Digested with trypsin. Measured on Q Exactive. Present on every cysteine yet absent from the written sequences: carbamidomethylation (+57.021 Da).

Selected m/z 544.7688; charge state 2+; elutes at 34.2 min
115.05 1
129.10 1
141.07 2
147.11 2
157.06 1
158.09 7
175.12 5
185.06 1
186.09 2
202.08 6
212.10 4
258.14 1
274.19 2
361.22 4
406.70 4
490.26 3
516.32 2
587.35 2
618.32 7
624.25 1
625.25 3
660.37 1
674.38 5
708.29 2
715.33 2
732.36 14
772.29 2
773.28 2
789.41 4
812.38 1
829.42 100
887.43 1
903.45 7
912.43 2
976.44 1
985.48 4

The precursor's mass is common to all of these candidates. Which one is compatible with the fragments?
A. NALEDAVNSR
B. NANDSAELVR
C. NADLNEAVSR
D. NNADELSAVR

Candidate B.

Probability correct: 99%
Fragment ions: 158.09 is a2, 175.12 is y1, 186.09 is b2, 274.19 is y2, 516.32 is y4, 587.35 is y5, 674.38 is y6, 789.41 is y7, 903.45 is y8
Probably co-isolated: SGIPNQESVR (2+, m/z 543.78): 258.14 is b3, 361.22 is y3, 490.26 is y4, 618.32 is y5, 732.36 is y6, 829.42 is y7, 912.43 is b9